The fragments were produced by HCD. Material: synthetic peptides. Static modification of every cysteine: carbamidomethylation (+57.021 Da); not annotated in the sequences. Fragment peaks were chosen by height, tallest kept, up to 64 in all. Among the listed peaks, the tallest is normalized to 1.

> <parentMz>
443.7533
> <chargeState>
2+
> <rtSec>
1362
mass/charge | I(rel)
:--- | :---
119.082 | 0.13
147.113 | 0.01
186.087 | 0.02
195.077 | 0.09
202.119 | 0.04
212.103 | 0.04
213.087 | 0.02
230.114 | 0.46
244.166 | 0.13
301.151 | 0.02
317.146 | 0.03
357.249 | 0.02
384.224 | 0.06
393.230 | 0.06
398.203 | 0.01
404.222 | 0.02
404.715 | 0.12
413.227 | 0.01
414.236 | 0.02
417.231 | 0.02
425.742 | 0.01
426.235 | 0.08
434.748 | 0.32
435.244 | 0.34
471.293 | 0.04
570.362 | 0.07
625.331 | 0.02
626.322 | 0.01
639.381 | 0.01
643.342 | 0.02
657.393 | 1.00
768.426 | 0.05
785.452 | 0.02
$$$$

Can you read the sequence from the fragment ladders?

Neutral mass 885.492 Da (precursor m/z 443.7533, 2+).

y ladder as read from the C-terminus, with water plus a proton (19.018) as the base:
y1 147.113: +128.095 = K
y2 244.166: +97.053 = P
y3 357.249: +113.083 = L/I
y4 471.293: +114.044 = N
y5 570.362: +99.069 = V
y6 657.393: +87.031 = S
y7 785.452: +128.059 = Q
Interval from the last y ion to the full peptide (MH+): 101.05 = T

Starting from a proton (1.007), the b series reads from the N-terminus:
b2 230.114: +229.107 = a gap consistent with Q + T
b3 317.146: +87.032 = S
b? 643.342: +326.196 = residues not identified by this step
Beyond the last b ion, up to the whole peptide (MH+, less water): 225.15 = a gap consistent with K + P

matched_peptide = TQSVNLPK; calculated_mass = 885.492 Da. The ladders do not distinguish L from I.

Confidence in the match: 99%
Fragment annotation: y6 657.393; b2 230.114; precursor-NH3++ 435.244; precursor-H2O++ 434.748; y2 244.166; y5 570.362; y7-H2O++ 384.224; y7++ 393.230; y7-NH3 768.426; y4 471.293; a2 202.119; b2-H2O 212.103; b3 317.146; b2-NH3 213.087; y7 785.452; b6 643.342; y3 357.249; int SVNL 414.236; int SVN 301.151; b6-H2O 625.331; y1 147.113; y6-H2O 639.381; b4-H2O 398.203